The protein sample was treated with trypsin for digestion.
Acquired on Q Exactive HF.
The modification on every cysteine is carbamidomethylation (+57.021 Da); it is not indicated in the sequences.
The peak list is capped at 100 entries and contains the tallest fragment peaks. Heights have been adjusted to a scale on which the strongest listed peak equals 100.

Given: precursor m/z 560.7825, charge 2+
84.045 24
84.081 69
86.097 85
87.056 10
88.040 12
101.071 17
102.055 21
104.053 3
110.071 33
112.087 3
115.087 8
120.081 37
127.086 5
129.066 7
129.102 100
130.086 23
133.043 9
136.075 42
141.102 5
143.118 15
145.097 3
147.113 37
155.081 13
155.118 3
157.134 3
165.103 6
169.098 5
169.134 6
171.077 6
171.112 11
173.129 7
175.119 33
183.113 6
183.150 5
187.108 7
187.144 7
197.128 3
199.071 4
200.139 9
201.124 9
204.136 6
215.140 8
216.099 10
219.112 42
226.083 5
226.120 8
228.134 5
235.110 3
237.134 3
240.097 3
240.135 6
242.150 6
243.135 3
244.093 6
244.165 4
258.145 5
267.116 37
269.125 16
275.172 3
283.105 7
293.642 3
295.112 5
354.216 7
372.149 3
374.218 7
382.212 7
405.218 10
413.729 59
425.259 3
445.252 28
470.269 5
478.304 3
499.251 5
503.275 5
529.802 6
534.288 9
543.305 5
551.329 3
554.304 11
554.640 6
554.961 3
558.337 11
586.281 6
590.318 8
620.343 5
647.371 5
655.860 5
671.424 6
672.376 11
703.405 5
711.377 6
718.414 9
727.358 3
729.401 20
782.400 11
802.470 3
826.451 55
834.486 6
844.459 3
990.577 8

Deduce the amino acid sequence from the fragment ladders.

Precursor m/z 560.7825, charge 2+, neutral mass 1119.550 Da.

y-ion ladder, read starting at the C-terminus, from H2O plus a proton (19.018):
y1 175.119: +156.101 = R
y3 374.218: +199.099 = maybe A + Q; order not shown
y4 445.252: +71.034 = A
y5 558.337: +113.085 = L/I
y6 672.376: +114.039 = N
y7 729.401: +57.025 = G
y8 826.451: +97.050 = P
Going from the last y ion to the whole peptide (MH+): 294.11 = maybe F + M(+15.99), or M + Y; order not shown

Putting the steps together: (294.11 Da)PGNLA(199.099 Da)R. This is not a full sequence. I and L are not distinguished.

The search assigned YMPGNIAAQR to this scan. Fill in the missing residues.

The gap of 294.11 is YM, calculated 294.104.
The gap of 199.099 is AQ, calculated 199.096.
Its calculated mass is 1119.550 Da, and the precursor gives 1119.550.

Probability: 99%
Explained peaks:
- 84.045: imm. Q-17
- 86.097: imm. L/I
- 87.056: imm. N
- 101.071: imm. Q
- 104.053: imm. M
- 112.087: imm. R-17
- 136.075: imm. Y
- 175.119: y1
- 267.116: a2
- 269.125: internal-PGN
- 295.112: b2
- 374.218: y3
- 382.212: internal-PGNI
- 405.218: y8-17(2+)
- 413.729: y8(2+)
- 445.252: y4
- 558.337: y5
- 672.376: y6
- 729.401: y7
- 826.451: y8